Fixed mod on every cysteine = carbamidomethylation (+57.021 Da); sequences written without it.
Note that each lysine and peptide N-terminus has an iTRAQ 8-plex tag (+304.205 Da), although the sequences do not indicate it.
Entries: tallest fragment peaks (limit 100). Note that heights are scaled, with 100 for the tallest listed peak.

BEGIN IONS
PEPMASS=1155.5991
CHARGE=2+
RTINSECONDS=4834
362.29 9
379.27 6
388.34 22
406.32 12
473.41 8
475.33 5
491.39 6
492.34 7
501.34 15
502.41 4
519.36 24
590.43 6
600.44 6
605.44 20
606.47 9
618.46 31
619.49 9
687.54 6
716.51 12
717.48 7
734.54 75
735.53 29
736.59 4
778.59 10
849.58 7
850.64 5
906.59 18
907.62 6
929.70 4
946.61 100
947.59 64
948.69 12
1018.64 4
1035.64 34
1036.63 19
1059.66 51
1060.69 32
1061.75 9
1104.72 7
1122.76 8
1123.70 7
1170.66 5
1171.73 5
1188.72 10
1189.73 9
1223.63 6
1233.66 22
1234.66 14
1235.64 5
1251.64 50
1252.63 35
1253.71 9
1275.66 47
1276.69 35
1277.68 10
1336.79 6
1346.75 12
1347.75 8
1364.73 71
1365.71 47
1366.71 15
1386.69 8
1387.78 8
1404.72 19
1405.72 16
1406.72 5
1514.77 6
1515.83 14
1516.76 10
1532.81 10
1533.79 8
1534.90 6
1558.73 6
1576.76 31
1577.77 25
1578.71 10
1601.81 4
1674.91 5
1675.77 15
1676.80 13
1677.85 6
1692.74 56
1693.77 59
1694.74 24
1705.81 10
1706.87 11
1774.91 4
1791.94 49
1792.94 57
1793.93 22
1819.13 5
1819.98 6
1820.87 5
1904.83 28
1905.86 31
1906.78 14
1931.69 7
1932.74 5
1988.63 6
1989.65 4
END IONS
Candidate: TIVCQESELPDELLFGR
Est. probability: 0.99
Other contenders: nothing close
Calculated monoisotopic mass: 2309.1880 Da
Precursor mass error: -1.9 ppm
Share of listed intensity explained: 85%
Explained peaks: 379.27 -> y3, 492.34 -> y4, 605.44 -> y5, 734.54 -> y6, 849.58 -> y7, 946.61 -> y8, 1059.66 -> y9, 1188.72 -> y10, 1275.66 -> y11, 1404.72 -> y12, 1532.81 -> y13, 1692.74 -> y14, 1791.94 -> y15, 1904.83 -> y16, 406.32 -> b1, 519.36 -> b2, 618.46 -> b3, 778.59 -> b4, 906.59 -> b5, 1035.64 -> b6, 1122.76 -> b7, 1251.64 -> b8, 1364.73 -> b9, 1576.76 -> b11, 1705.81 -> b12, 1819.13 -> b13, 362.29 -> y3-NH3, 475.33 -> y4-NH3, 716.51 -> y6-H2O, 1170.66 -> y10-H2O, 1386.69 -> y12-H2O, 1387.78 -> y12-NH3, 1514.77 -> y13-H2O, 1515.83 -> y13-NH3, 1674.91 -> y14-H2O, 1675.77 -> y14-NH3, 1774.91 -> y15-NH3, 501.34 -> b2-H2O, 600.44 -> b3-H2O, 1018.64 -> b6-NH3, 1104.72 -> b7-H2O, 1233.66 -> b8-H2O, 1346.75 -> b9-H2O, 1558.73 -> b11-H2O, 491.39 -> a2, 590.43 -> a3, 1223.63 -> a8, 1336.79 -> a9, 502.41 -> b2-H2O 13C, 606.47 -> y5 13C, 619.49 -> b3 13C, 735.53 -> y6 13C, 907.62 -> b5 13C, 947.59 -> y8 13C, 1036.63 -> b6 13C, 1060.69 -> y9 13C, 1123.70 -> b7 13C, 1189.73 -> y10 13C, 1252.63 -> b8 13C, 1276.69 -> y11 13C, 1365.71 -> b9 13C, 1405.72 -> y12 13C, 1516.76 -> y13-NH3 13C, 1533.79 -> y13 13C, 1577.77 -> b11 13C, 1676.80 -> y14-NH3 13C, 1693.77 -> y14 13C, 1706.87 -> b12 13C, 1792.94 -> y15 13C, 1819.98 -> b13 13C, 1905.86 -> y16 13C

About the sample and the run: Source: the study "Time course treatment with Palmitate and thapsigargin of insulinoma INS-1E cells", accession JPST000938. This sample is of Rattus rattus origin. The proteins were cleaved with trypsin. Run on LTQ Orbitrap Velos, fragmented with CID. Fragment m/z values are accurate only to about 0.5.